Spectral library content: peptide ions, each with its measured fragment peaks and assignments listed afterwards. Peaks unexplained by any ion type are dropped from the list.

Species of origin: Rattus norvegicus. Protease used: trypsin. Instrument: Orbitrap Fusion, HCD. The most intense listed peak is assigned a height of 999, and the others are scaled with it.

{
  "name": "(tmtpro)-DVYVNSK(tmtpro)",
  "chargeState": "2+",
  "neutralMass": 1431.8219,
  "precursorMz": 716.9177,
  "data": [[136.076, 55, "Y immonium"], [235.144, 23, "internal VY-CO"], [263.139, 33, "internal VY"], [305.214, 171, "whole tag"], [392.246, 23, "a1"], [420.241, 999, "b1"], [451.319, 293, "y1"], [491.314, 118, "a2"], [519.309, 404, "b2"], [520.342, 17, "y2-H2O"], [538.352, 240, "y2"], [635.368, 59, "y3-NH3"], [652.395, 327, "y3"], [654.378, 155, "a3"], [682.373, 562, "b3"], [751.463, 159, "y4"], [753.446, 81, "a4"], [781.441, 250, "b4"], [867.487, 22, "a5"], [895.484, 155, "b5"], [914.526, 101, "y5"], [954.520, 20, "a6"], [982.516, 46, "b6"], [1013.595, 81, "y6"]]
}
Estimated confidence: firm, 99%

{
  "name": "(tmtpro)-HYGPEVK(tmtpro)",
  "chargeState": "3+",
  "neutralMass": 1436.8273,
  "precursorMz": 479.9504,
  "data": [[136.076, 708, "Y immonium"], [155.081, 183, "internal GP"], [199.108, 232, "internal PE-CO"], [221.640, 76, "b1++"], [227.102, 288, "internal PE"], [284.124, 147, "internal GPE"], [303.172, 52, "b2++"], [305.214, 233, "whole tag"], [326.170, 45, "internal PEV"], [331.682, 139, "b3++"], [380.209, 25, "b4++"], [414.278, 519, "a1"], [442.273, 999, "b1"], [444.730, 32, "b5++"], [451.319, 679, "y1"], [550.388, 409, "y2"], [577.341, 93, "a2"], [605.336, 163, "b2"], [661.420, 99, "y3-H2O"], [662.357, 203, "b3"], [679.430, 130, "y3"], [776.483, 53, "y4"], [833.505, 32, "y5"], [888.451, 25, "b5"]]
}
Estimated confidence: firm, 99%

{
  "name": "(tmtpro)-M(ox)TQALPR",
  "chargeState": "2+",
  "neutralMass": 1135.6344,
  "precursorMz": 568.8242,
  "data": [[158.092, 83, "y1-NH3"], [175.119, 176, "y1"], [255.145, 430, "y2-NH3"], [272.171, 318, "y2"], [301.151, 65, "internal TQA"], [305.214, 33, "whole tag"], [368.229, 34, "y3-NH3"], [385.255, 78, "y3"], [414.234, 43, "internal TQAL"], [452.249, 51, "b1"], [456.292, 56, "y4"], [489.299, 39, "b2-CH4SO"], [536.825, 999, "parent-CH4SO++"], [584.351, 433, "y5"], [617.358, 166, "b3-CH4SO"], [668.372, 89, "y6-NH3"], [681.355, 50, "b3"], [685.399, 156, "y6"], [688.394, 443, "b4-CH4SO"], [752.392, 81, "b4"], [801.479, 138, "b5-CH4SO"], [944.513, 109, "b6-H2O"]]
}
Estimated confidence: firm, 99%